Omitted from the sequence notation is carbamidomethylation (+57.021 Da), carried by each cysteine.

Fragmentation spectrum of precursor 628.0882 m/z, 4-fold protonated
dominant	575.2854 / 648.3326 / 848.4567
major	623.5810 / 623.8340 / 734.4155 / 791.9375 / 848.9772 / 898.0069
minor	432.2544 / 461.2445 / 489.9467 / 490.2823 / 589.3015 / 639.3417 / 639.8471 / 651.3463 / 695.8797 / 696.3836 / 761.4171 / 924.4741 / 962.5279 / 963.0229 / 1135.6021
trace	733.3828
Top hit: QAIGSEEVIDVRPADLLKPEMAK (confidence 90%)
Mass error: -0.8 ppm | Matched intensity: 44% | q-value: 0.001 | Precursor neutral mass: 2508.324 Da | Residues whose order the peaks leave open: Q1-E6, V8-I9, V11-A14, D15-K18, P19-K23
Fragment matches: y13^3+ at 489.9467 | y13^3+ 13C at 490.2823 | y5 at 575.2854 | precursor-H2O^4+ at 623.5810 | precursor-NH3^4+ at 623.8340 | b14^2+ at 733.3828 | y13^2+ at 734.4155 | y14^2+ at 791.9375 | y16^2+ at 898.0069 | y17^2+ at 962.5279 | y17^2+ 13C at 963.0229
Looks chimeric with: KFDFLVSSLSITDERK (3+), giving y3 at 432.2544 | y5 at 648.3326 | b5 at 651.3463 | y6 at 761.4171 | b8 at 924.4741

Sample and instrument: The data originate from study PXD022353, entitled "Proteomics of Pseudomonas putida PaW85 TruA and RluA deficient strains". The analysed material came from Pseudomonas putida KT2440. Sample conditions: strain: PaW85 (KT2440 isogenic); material: whole cells; genotype: truA deletion; medium: M9 glucose + casamino acids; time: mid-log phase. The peptides result from digestion with trypsin. Instrument of acquisition: LTQ Orbitrap XL.